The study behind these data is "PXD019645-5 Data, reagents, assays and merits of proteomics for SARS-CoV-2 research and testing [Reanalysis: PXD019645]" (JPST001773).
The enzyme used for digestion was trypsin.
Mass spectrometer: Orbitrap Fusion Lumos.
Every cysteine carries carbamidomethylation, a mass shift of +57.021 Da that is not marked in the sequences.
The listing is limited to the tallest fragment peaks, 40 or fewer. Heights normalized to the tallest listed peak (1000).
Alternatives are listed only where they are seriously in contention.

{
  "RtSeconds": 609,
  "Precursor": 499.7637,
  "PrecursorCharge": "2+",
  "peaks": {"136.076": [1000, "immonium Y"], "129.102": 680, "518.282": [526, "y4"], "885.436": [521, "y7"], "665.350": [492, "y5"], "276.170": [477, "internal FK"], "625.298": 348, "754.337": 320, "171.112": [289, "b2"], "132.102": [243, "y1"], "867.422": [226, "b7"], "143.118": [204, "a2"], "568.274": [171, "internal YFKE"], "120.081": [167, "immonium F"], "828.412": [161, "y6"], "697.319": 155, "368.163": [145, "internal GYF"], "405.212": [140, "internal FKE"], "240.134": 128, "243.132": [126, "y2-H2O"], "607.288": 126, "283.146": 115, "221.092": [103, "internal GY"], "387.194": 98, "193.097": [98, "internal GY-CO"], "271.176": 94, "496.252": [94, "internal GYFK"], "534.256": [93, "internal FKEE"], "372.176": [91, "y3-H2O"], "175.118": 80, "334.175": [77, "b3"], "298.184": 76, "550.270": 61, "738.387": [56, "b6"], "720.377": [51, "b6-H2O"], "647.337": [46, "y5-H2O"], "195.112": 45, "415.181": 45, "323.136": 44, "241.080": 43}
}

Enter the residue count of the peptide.
8 residues long.

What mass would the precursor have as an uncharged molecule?
Take the m/z, subtract 1.00728, multiply what remains by 2, and you get 997.513 Da.

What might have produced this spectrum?
1) LGYFKEEL (almost certain)

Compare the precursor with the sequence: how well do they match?
A theoretical m/z of 499.7633 puts the error at +0.8 ppm.

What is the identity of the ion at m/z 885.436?
m/z 885.436: y7, the last 7 residues (GYFKEEL), charge 1+.

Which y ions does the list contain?
y1, y4, y5, y6 and y7.